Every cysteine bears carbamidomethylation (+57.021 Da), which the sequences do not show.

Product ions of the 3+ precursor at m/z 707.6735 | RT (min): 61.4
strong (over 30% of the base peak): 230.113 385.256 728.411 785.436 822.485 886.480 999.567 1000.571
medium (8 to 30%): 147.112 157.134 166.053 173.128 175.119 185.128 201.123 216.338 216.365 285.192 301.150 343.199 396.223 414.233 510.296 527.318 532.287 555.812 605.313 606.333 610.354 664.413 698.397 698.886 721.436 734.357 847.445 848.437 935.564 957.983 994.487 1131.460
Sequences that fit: {"VENQENVSNLM[Oxidation]IEDTELK": "90%"}
Error: +2.0 ppm
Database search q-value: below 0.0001
From protein: Adenylyl cyclase-associated protein 1 (CAP1, Q3SYV4)
Neutral mass: 2119.999 Da
Fragment ions: y1 147.112, a2 201.123, y5 605.313, y6 734.357, y7 847.445, y8 994.487
Likely also present: LATQLTGPVM[Oxidation]PIR/2 at m/z 706.90, with y1 175.119, b2 185.128, y3 385.256, b4 414.233, b5 527.318, y6 728.411, y7 785.436, y8 886.480, y9 999.567

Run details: The sample analysed here came from Bos taurus. Tissue homogenised with beads, protein extracted and digested with the PreOmics iST kit; peptides in 3% acetonitrile/0.1% formic acid analysed by label-free nanoLC-MS/MS on an M-Class UPLC coupled to a Q Exactive HF-X; MaxQuant/Andromeda search. Sample details: material: hypothalamic arcuate nucleus. Cleavage enzyme: trypsin. For these spectra the fragmentation method was HCD.